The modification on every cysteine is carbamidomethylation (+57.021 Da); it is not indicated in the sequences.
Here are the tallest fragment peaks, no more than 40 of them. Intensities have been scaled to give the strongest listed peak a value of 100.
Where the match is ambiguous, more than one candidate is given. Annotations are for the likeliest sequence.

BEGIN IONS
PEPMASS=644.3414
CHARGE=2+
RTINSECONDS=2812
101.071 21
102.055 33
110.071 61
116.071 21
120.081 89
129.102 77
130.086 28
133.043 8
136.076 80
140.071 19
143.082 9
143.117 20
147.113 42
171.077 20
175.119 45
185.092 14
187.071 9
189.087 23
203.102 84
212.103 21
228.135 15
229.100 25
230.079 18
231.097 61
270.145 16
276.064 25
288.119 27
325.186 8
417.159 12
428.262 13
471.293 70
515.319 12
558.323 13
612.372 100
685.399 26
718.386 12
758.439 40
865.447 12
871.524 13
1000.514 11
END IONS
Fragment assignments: 147.113 is y1 +K | 471.293 is y4 +PNL | 558.323 is y5 +S | 758.439 is y7 +LS | 871.524 is y8 +I | 231.097 is b2 +TE | 288.119 is b3 +G | 417.159 is b4 +E | 129.102 is y1-H2O | 130.086 is y1-NH3 | 203.102 is a2 | 325.186 is PNL internal | 102.055 is imm. E
Likeliest peptide: TEGEILSSPNLK
Confidence in the match: 99%
Lower-ranked matches: none
PTMs: none
Chemical formula: C55H94N14O21
Bond coverage: 7 of 11
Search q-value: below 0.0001
Measured neutral mass: 1286.668 Da
Stretches of unproven order: T1-E2, L6-S7, P9-L11

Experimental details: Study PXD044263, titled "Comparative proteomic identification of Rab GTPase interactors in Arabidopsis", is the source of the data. Sample: Arabidopsis thaliana. Recorded for this sample: strain: Col-0; material: roots; treatment: naphthyl acetic acid; dose: 5 µM; time: 3 days after treatment (17 days growth); medium: 0.3x Murashige and Skoog, 1% sucrose, liquid; extract: anti-GFP co-immunoprecipitation of crosslinked microsomes. Digestion protease: trypsin. The mass spectrometer was Q Exactive.